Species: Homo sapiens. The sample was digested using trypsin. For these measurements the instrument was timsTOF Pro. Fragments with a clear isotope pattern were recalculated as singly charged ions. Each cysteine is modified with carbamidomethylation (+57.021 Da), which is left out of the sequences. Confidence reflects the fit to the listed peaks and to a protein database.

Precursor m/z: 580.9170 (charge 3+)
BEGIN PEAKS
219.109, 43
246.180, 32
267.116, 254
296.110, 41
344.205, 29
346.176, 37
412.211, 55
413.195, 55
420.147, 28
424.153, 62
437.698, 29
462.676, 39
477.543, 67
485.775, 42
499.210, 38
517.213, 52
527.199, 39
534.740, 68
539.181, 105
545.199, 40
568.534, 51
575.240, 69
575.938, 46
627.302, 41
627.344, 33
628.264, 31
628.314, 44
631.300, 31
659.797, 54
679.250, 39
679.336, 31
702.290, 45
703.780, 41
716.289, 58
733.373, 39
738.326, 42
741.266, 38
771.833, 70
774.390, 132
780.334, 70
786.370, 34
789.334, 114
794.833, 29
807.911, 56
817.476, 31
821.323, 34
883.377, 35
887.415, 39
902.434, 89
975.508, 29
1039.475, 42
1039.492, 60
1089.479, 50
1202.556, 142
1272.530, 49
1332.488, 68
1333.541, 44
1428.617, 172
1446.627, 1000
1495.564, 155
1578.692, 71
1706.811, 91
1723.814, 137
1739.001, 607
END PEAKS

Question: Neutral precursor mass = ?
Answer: 1739.729 Da, found by subtracting 1.00728 from the m/z and multiplying the difference by 3.

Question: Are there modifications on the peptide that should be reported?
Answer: Negative.

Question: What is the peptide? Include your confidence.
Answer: YMEDYHQFHEDVK
Confidence: very strong

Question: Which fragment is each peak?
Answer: 1446.627 y11, 267.116 a2, 1428.617 y11-H2O, 1495.564 b11, 1202.556 y9, 789.334 y12(2+), 539.181 b4, 902.434 y7, 780.334 y12-H2O(2+), 575.240 prec-NH3(3+), 424.153 b3, 1039.492 y8, 413.195 internal HQF, 627.302 y5, 545.199 internal EDYH, 246.180 y2, 420.147 b6(2+)

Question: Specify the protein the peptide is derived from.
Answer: Periplakin (PPL, O60437), residues 318 to 330.

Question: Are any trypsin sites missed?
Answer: Missed sites: 0.

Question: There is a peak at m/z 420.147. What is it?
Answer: The identity of the m/z 420.147 peak is b6(2+): the first 6 residues (YMEDYH), charge 2+.